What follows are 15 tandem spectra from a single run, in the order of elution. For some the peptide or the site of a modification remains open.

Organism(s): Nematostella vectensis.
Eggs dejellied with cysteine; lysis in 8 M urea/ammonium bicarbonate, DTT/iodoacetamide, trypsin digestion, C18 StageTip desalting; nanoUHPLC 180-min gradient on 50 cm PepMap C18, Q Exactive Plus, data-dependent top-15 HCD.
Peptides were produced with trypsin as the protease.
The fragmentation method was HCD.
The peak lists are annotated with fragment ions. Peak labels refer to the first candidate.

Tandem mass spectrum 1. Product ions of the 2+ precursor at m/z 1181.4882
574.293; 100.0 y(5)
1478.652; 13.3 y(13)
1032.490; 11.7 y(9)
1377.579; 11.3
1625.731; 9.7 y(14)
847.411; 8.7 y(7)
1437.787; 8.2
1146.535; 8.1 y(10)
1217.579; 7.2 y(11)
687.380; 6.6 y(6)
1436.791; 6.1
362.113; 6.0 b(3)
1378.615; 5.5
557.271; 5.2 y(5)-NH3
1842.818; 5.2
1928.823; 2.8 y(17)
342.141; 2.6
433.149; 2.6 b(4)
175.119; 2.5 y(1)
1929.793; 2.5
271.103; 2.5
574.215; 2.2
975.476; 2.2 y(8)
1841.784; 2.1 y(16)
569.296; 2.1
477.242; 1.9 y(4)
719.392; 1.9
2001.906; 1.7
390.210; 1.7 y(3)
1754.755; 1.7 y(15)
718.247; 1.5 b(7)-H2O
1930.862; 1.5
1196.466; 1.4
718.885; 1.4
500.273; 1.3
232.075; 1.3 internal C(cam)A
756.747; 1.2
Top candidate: SNC(cam)ASSEFTC(cam)ANGQC(cam)IPSSQR via the M+1 peak, 99%
Explained intensity: 77%; Order not shown by the fragments: S1-C3, T9-C10, S19-Q20

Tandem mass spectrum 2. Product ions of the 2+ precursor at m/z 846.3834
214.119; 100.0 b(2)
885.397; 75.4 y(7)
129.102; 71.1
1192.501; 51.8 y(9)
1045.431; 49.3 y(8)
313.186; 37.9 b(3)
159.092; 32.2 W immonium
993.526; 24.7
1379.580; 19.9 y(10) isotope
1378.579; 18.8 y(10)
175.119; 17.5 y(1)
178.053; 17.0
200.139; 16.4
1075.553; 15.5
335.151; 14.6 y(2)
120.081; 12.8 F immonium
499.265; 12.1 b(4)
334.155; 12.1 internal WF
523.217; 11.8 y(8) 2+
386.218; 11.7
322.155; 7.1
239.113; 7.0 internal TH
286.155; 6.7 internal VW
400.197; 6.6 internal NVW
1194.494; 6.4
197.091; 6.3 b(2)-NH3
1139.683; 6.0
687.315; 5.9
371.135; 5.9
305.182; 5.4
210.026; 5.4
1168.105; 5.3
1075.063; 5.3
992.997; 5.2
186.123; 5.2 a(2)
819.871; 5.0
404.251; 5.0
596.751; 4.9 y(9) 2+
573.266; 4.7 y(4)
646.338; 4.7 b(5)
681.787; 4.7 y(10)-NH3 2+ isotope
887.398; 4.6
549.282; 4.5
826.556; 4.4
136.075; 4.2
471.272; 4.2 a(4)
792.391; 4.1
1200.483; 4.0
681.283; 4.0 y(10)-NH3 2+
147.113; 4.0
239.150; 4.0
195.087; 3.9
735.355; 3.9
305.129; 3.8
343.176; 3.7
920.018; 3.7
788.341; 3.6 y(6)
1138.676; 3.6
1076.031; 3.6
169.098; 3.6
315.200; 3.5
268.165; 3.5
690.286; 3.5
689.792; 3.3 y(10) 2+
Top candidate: VNVWFC(cam)PTNTHC(cam)R via the M+1 peak, 99%
Explained intensity: 64%; Order not shown by the fragments: V1-N2, T8-N9, T10-H11

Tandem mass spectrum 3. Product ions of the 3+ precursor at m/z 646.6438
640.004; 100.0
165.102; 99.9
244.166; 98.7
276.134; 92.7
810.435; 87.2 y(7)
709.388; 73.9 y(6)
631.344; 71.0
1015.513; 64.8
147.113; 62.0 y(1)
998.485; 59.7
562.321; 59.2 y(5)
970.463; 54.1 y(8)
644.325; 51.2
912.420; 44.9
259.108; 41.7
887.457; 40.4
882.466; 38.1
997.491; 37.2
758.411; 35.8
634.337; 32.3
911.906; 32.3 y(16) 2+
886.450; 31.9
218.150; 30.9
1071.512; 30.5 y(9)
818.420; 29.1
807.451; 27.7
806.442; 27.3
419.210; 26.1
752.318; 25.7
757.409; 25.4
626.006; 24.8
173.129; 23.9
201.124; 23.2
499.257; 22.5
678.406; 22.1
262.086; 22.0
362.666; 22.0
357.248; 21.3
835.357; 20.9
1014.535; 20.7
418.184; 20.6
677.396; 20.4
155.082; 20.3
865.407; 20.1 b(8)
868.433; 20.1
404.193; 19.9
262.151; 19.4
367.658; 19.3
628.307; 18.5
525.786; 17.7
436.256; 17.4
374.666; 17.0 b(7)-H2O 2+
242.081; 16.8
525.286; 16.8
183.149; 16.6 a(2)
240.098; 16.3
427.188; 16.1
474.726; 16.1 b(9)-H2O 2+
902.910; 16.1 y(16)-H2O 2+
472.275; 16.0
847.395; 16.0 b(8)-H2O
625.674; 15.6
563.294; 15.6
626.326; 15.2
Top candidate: LPEDHSSVTC(cam)TFSNTLK via the M+2 peak, 90%
Explained intensity: 23%; Order not shown by the fragments: P2-V8, S13-L16

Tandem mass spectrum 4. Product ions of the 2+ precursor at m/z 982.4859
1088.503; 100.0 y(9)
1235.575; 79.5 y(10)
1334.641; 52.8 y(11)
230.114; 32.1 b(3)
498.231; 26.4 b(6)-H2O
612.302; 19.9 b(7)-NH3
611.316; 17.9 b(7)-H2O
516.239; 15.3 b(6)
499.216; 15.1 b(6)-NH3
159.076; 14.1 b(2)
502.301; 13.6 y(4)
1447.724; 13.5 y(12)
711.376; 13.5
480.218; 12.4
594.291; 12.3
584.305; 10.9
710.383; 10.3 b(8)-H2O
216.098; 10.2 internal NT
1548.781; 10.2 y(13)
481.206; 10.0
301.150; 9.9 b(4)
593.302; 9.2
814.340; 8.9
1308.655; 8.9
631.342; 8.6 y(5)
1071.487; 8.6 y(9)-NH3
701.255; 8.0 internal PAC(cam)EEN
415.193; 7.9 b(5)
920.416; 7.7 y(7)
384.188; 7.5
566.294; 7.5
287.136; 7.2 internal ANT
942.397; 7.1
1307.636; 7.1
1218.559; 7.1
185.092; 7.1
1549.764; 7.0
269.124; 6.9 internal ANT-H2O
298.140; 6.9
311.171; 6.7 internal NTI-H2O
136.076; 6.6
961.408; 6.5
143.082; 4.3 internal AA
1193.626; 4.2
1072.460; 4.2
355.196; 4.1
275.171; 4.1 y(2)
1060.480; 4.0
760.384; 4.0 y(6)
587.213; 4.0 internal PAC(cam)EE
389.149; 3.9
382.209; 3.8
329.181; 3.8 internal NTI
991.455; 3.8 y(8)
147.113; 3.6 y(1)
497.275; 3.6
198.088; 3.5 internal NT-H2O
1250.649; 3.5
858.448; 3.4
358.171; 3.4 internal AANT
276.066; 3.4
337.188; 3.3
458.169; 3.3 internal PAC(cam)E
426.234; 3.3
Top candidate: SAAANTIVFPAC(cam)EENLQK via the M+1 peak, 90%
Explained intensity: 73%; Order not shown by the fragments: S1-A2, N15-L16

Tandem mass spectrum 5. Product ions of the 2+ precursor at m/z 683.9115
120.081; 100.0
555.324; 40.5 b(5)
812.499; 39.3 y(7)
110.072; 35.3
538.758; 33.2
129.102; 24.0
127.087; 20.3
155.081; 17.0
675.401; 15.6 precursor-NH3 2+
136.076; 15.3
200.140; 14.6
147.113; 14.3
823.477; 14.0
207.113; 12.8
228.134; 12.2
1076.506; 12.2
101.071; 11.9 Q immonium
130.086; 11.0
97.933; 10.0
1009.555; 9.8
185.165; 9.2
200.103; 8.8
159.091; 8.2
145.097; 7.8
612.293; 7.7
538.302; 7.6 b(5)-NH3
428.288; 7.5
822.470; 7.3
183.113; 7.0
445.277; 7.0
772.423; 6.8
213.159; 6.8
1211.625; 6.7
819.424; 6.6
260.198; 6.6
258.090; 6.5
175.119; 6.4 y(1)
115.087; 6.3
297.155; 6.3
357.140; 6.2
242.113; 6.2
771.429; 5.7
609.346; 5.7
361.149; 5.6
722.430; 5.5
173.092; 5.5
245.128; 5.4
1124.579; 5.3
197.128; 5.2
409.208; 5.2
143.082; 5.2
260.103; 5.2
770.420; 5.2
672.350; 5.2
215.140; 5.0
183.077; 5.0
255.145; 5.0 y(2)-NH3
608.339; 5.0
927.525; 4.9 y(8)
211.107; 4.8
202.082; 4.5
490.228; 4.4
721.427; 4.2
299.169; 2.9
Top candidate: RGILN(deam)LVQISPR, 55%; something else, 45%

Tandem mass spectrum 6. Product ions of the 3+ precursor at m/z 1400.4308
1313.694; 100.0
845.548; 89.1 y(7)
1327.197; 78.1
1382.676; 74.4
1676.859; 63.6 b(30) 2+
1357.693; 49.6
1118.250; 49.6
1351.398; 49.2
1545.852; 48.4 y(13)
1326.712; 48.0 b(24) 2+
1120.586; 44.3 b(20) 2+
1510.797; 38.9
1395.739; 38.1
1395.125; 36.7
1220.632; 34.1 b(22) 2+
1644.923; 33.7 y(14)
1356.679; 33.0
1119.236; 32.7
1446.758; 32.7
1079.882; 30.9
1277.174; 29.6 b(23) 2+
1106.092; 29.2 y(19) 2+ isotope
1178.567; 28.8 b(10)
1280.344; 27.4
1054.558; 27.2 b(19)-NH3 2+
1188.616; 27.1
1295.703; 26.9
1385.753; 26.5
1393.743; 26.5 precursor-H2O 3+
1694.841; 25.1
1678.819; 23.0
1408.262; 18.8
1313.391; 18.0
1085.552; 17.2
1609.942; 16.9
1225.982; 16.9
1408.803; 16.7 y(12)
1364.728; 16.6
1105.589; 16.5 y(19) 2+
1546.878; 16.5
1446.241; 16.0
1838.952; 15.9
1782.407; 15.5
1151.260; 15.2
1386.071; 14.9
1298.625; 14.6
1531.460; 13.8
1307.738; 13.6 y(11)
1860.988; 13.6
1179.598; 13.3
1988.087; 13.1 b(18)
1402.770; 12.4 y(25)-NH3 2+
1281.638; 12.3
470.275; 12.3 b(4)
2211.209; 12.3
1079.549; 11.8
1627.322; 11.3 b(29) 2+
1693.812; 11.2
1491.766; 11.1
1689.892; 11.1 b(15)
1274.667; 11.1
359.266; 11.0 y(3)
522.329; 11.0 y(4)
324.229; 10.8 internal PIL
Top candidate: VVDRPGYYVEPTIVTGLKHDAEIVHTESFVPILYVLK via the M+2 peak, 90%
Explained intensity: 36%; Order not shown by the fragments: V1-R4, P5-E10, P11-T15, G16-K18, H19-D20, A21-E22, E27-F29, P31-L33, V35-K37

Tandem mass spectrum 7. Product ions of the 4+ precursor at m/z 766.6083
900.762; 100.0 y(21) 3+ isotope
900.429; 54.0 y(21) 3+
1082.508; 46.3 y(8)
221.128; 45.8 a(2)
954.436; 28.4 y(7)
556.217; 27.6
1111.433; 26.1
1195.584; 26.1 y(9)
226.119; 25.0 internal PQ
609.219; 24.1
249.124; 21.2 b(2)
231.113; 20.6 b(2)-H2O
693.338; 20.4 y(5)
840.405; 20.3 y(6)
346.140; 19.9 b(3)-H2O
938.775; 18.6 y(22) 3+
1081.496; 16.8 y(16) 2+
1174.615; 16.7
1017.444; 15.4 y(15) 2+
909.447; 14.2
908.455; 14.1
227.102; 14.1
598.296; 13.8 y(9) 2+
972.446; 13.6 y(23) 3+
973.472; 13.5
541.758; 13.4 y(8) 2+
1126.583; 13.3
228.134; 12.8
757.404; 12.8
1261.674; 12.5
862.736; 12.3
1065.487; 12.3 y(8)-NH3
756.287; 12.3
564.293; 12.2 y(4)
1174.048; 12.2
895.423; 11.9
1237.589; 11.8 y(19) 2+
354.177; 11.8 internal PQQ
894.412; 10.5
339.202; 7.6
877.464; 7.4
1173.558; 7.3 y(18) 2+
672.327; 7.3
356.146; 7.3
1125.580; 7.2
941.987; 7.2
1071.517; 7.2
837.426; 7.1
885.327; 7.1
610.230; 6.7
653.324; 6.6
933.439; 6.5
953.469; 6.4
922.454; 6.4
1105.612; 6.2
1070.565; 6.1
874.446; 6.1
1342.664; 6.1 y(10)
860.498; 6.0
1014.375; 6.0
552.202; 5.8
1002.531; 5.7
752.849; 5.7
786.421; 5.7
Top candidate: FTDPQQAIKESC(cam)EWFLQNFETC(cam)RK via the M+1 peak, 95%
Explained intensity: 59%; Order not shown by the fragments: P4-Q5, A7-I8, E10-W14, T21-K24

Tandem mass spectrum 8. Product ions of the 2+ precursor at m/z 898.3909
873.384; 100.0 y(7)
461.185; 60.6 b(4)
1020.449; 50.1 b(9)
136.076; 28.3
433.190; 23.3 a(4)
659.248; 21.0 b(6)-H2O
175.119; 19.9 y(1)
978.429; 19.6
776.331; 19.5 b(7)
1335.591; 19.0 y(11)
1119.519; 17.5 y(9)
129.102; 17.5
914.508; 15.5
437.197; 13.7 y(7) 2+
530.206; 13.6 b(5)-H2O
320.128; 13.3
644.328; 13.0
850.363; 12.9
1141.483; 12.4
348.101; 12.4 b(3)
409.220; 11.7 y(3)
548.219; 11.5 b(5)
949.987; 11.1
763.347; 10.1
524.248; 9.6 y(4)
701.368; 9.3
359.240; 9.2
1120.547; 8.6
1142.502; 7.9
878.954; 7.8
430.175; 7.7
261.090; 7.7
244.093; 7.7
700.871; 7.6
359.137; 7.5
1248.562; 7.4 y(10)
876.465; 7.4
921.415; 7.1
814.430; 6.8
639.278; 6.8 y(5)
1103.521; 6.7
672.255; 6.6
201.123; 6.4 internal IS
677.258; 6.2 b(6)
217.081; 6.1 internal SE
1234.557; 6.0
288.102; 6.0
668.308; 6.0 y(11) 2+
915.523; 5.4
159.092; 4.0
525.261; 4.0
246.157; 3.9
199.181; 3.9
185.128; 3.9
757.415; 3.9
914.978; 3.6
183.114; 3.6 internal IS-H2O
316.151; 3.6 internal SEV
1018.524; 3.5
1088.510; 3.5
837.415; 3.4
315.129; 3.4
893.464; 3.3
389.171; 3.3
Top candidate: C(pyrocam)GFISEVFPHDDFSR, 70%; something else, 30%

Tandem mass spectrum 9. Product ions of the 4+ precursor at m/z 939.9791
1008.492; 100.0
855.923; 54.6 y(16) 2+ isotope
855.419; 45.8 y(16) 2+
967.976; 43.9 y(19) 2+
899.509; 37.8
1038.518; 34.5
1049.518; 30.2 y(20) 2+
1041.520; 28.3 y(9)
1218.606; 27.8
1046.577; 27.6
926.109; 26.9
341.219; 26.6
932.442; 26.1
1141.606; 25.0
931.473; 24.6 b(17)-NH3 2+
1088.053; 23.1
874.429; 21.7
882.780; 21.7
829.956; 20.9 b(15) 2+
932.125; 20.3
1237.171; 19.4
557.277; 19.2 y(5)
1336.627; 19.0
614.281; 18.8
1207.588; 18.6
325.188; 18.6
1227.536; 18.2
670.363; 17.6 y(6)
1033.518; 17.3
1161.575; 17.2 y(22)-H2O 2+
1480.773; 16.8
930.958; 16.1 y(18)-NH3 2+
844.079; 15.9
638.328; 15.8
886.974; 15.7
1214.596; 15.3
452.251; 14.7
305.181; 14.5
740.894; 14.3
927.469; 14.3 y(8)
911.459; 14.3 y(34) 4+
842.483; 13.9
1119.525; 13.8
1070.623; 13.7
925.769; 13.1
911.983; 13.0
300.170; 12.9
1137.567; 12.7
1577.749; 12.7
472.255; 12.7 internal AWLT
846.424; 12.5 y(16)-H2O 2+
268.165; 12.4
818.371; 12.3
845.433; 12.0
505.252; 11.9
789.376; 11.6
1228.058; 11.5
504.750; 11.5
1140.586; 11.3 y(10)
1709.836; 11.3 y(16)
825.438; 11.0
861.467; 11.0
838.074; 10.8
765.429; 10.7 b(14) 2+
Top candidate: LKKDPTISEVFASLEYGPAPEASNAVNAWLTSHGR via the M+1 peak, 90%
Explained intensity: 31%; Order not shown by the fragments: K2-L14, G17-A19, P20-A25, A28-W29, T31-R35

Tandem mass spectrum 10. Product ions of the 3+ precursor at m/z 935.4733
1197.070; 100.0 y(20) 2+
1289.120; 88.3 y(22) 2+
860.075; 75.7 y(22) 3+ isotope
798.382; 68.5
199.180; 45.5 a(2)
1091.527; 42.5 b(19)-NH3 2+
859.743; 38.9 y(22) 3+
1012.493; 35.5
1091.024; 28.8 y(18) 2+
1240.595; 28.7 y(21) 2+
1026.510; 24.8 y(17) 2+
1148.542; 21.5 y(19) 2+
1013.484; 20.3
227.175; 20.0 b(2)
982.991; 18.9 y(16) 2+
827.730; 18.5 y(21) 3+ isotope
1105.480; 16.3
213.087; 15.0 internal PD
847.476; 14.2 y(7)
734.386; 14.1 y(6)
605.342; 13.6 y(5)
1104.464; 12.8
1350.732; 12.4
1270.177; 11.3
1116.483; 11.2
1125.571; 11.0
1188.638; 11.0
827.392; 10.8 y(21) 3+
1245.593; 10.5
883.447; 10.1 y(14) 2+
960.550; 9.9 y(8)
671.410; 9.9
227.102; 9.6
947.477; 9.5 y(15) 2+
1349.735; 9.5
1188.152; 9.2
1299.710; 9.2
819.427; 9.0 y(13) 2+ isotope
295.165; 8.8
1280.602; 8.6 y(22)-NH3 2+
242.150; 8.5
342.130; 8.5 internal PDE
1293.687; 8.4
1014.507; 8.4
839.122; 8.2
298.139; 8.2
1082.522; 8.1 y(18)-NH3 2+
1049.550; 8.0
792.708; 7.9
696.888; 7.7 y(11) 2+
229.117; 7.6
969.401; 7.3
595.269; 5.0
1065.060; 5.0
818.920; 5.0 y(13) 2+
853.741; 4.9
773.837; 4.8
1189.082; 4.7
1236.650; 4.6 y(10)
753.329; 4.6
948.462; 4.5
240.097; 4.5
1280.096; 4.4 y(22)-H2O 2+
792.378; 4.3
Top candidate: LLPSPDESAQEEDREFLLEMLVSR via the M+1 peak, 90%
Explained intensity: 64%; Order not shown by the fragments: E12-D13, E15-F16, M20-R24

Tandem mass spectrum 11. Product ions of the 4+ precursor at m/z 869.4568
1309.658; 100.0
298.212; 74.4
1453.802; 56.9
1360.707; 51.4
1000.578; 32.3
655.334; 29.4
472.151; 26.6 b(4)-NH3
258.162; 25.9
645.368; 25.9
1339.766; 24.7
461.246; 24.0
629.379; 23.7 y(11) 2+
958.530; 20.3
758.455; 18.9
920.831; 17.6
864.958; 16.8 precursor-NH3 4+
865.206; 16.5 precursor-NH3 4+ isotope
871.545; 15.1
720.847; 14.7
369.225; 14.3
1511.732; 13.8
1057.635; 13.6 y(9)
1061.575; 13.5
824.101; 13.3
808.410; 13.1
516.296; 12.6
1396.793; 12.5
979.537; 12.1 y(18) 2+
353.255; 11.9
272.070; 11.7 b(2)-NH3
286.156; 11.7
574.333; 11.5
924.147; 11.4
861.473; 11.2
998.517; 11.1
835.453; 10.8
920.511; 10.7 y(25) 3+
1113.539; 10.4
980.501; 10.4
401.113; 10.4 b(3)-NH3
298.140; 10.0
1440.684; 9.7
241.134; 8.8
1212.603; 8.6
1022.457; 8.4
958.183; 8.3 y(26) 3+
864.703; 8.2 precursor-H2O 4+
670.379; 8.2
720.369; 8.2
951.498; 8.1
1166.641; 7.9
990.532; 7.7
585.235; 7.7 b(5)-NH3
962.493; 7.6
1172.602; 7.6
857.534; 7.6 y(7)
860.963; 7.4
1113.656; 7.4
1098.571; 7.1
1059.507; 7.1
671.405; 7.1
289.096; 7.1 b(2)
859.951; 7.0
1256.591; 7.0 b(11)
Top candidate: QC(cam)EALLGQQDLFLSKEEVGATVEAVQELIKK via the M+1 peak, 30%; Q(deam)C(cam)EALLGQQDLFLSKEEVGATVEAVQELIKK, 10%; QC(cam)EALLGQ(deam)QDLFLSKEEVGATVEAVQELIKK, 10%; QC(cam)EALLGQQ(deam)DLFLSKEEVGATVEAVQELIKK, 10%; something else, 40%

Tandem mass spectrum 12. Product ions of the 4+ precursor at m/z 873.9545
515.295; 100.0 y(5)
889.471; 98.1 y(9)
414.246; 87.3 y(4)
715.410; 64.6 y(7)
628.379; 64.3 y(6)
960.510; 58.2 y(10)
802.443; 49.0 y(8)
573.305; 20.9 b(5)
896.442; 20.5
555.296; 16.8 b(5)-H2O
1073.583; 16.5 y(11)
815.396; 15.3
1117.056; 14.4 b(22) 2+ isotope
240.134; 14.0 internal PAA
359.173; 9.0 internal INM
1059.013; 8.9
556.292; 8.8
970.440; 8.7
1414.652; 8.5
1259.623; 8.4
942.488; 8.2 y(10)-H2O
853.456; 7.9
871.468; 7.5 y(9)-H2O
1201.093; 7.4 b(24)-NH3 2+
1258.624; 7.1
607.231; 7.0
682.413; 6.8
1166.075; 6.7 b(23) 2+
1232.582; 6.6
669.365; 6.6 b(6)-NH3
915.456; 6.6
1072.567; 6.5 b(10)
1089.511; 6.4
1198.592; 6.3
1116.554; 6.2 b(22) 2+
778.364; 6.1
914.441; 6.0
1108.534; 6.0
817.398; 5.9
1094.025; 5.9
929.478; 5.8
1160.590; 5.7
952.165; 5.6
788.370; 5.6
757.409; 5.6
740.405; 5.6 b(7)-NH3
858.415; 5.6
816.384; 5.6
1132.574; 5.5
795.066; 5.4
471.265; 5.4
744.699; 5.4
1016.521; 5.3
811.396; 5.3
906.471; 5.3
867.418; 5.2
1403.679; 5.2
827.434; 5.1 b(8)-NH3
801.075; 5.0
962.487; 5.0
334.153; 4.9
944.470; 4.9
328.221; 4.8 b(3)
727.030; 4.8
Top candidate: TLINMLASDLASSIAQSGHSYAVSLASSSLTPAAR via the M+2 peak, 90%
Explained intensity: 71%; Order not shown by the fragments: T1-I3, N4-M5, L6-L10, A11-A22, P32-R35

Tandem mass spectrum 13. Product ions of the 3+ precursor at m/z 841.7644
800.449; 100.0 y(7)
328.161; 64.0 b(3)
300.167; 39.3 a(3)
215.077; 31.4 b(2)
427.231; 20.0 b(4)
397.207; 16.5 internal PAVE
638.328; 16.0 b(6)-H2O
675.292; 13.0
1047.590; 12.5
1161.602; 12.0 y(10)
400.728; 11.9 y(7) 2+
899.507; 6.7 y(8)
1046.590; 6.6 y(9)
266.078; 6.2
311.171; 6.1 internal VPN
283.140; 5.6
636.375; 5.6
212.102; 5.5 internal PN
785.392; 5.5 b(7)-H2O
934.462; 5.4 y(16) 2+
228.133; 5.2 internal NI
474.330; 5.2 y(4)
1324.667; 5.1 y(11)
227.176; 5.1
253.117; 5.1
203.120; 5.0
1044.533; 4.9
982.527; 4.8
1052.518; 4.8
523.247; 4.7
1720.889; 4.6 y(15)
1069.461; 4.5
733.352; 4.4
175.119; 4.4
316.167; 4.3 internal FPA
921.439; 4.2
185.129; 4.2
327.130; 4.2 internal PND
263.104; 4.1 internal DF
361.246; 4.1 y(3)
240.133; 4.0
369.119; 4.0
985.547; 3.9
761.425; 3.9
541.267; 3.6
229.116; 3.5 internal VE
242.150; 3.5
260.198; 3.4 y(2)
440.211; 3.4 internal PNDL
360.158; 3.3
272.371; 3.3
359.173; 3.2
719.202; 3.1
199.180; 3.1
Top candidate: (carb)-GNIVQTFPAVEYDFVPNDLTIK, 90%
Explained intensity: 74%; Order not shown by the fragments: G1-N2, Q5-T6, P8-E11, P16-D18, I21-K22

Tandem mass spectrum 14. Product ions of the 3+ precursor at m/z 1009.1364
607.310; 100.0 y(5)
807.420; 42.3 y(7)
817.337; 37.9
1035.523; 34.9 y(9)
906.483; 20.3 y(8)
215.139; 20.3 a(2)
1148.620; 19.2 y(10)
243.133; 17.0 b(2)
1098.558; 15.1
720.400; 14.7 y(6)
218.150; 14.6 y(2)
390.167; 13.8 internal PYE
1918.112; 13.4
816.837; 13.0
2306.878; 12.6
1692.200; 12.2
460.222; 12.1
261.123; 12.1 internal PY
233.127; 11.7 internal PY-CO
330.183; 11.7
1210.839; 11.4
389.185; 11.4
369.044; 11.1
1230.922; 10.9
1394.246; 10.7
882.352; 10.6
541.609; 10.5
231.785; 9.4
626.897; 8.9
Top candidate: EIPYQAMEC(cam)C(cam)LFAN(deam)FLEVSLPYEAK via the M+2 peak, 60%; EIPYQ(deam)AMEC(cam)C(cam)LFANFLEVSLPYEAK via the M+2 peak, 20%; EIPYQAMEC(cam)C(cam)LFANFLEVSLPYEAK via the M+3 peak, 10%

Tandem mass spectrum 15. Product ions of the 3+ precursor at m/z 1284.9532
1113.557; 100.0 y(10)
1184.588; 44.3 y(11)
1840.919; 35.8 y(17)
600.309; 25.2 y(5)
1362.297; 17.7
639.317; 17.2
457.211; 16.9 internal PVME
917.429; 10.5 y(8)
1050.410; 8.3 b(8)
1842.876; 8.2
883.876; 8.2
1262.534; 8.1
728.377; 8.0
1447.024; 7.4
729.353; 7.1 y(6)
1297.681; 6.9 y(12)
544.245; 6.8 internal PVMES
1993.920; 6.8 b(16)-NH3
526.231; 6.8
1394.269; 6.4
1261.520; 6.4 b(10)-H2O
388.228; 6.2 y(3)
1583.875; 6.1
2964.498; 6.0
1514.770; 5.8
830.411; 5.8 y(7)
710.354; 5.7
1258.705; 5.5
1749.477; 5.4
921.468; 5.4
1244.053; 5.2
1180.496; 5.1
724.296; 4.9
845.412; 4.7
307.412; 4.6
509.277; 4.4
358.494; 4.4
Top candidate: FQEC(cam)NEELQTWFTAIIPVMESLAPVSTEPDNVR via the M+2 peak, 90%
Explained intensity: 64%; Order not shown by the fragments: F1-L8, Q9-I16, P17-S21, P24-V25, P29-D30, N31-R33